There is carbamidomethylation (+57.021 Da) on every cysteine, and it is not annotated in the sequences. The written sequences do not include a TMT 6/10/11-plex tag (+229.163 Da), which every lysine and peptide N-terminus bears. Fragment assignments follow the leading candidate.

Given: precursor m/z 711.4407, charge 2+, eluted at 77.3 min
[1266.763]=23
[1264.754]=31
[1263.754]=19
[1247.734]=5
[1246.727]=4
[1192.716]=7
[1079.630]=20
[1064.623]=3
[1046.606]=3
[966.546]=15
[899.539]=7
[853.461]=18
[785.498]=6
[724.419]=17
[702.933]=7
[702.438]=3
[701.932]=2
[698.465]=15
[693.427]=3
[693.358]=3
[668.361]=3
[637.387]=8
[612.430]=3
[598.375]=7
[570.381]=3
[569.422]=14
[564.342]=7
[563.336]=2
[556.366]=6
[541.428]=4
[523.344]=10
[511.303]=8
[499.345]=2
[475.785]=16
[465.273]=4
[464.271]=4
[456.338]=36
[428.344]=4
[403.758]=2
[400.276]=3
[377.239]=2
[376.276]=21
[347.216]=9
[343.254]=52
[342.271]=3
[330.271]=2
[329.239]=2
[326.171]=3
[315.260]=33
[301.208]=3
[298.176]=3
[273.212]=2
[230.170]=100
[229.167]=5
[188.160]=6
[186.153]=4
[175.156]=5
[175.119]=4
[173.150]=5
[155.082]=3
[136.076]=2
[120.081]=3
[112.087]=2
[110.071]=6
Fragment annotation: 376.276: y1 +K, 523.344: y2 +F, 637.387: y3 +N, 724.419: y4 +S, 853.461: y5 +E, 966.546: y6 +I, 1079.630: y7 +L, 343.254: b1 +I, 456.338: b2 +L, 569.422: b3 +I, 698.465: b4 +E, 785.498: b5 +S, 899.539: b6 +N, 1046.606: b7 +F, 315.260: a1, 428.344: a2, 541.428: a3, 702.438: p-H2O 2+, 702.933: p-NH3 2+, 120.081: imm(F), 230.170: whole tag
Likeliest peptide: ILIESNFK, 0.99
PTMs: only the fixed ones
Elemental formula: C61[13C]8H114N12[15N]2O17
Share of listed intensity explained: 62%
Neutral mass: 1420.867 Da

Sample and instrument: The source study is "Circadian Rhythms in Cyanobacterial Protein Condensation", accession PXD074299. This sample is of Synechococcus elongatus PCC 7942 = FACHB-805 origin. Experimental condition: strain: PCC 7942; time: dusk; extract: soluble supernatant fraction. Digestion enzyme: trypsin. Fragmentation by HCD; spectra measured on Orbitrap Fusion Lumos.